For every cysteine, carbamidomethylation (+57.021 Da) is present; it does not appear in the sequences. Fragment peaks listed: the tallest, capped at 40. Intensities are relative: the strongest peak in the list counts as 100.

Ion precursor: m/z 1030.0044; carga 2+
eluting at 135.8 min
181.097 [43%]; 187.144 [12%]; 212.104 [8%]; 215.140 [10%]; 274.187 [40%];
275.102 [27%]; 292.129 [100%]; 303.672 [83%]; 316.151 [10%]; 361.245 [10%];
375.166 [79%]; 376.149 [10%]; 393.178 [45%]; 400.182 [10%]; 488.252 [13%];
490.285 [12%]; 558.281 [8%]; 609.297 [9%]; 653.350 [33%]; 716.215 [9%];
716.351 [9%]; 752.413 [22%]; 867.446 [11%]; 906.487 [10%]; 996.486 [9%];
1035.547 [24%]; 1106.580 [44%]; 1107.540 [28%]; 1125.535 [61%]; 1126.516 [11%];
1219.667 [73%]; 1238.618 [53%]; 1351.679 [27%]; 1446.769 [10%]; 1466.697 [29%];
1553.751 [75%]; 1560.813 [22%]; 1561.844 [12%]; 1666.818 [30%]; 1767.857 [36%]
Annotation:
ion	m/z
b2	292.129
b3-H2O	375.166
y13	1553.751
y9	1125.535
y10	1238.618
b3	393.178
y15	1767.857
y5	653.350
y14	1666.818
y12	1466.697
y9-H2O	1107.540
b2-NH3	275.102
y11	1351.679
y6	752.413
b4-H2O	488.252
y4	490.285
internal TI-CO	187.144
y7	867.446
internal ISD	316.151
y3	361.245
b3-NH3	376.149
internal TI	215.140
y8	996.486
Possible sequences:
  YQTISDLIEEDVYETLK, 99%
PTMs: none
Elemental formula: C92H143N19O34
Precursor mass error: -5.0 ppm
Source protein: Argininosuccinate lyase (argH, Q8DVX5)
Location: 414-430
Protein's organism: Streptococcus mutans
Neutral mass: 2057.994 Da
Residues whose order the peaks leave open: Y1-Q2, T15-K17

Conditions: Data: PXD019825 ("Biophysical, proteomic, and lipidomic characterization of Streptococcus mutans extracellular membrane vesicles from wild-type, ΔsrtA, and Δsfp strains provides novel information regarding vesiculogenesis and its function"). Species of origin: Streptococcus mutans serotype C. The sample: material: cytoplasmic membrane; medium: Terleckyj defined medium; genotype: wild type. Proteolytic enzyme: trypsin. Instrument used: Q Exactive HF.